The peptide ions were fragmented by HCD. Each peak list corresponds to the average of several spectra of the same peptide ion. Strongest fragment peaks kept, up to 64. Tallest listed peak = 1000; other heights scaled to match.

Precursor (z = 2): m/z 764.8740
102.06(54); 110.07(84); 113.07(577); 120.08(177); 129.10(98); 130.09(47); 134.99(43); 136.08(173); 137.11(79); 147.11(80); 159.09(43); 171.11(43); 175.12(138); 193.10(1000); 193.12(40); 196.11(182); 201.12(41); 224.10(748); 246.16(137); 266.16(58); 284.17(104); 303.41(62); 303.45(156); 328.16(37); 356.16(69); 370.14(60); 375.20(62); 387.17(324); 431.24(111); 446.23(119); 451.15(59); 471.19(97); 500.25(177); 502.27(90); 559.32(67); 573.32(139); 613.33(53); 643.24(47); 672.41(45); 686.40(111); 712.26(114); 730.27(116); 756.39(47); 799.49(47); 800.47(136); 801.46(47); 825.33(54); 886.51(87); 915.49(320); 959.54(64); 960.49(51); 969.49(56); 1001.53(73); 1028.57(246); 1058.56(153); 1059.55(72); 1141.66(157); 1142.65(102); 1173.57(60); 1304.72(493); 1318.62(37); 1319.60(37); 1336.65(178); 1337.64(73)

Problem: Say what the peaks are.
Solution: 147.11 y(1) +K | 284.17 y(2) +H | 431.24 y(3) +F | 502.27 y(4) +A | 573.32 y(5) +A | 686.40 y(6) +L | 799.49 y(7) +L | 886.51 y(8) +S | 1001.53 y(9) +D | 1058.56 y(10) +G | 171.11 b(2) +LG | 471.19 b(4) +YD(na) | 643.24 b(6) +GD | 730.27 b(7) +S | 129.10 y(1)-H2O | 130.09 y(1)-NH3 | 266.16 y(2)-H2O | 712.26 b(7)-H2O | 825.33 b(8)-H2O | 110.07 imm(H) | 120.08 imm(F) | 136.08 imm(Y)

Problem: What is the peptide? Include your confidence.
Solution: {"LGYDGDSLLAAFHK with a sodium ion in place of a proton (+21.982 Da); the site is not settled": "high"}

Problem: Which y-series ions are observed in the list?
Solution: y1, y2, y3, y4, y5, y6, y7, y8, y9 and y10.

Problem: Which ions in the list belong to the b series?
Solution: b2, b4, b6 and b7.

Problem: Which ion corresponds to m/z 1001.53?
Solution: Peak at m/z 1001.53, assigned y(9): the last 9 residues (DSLLAAFHK), charge 1+.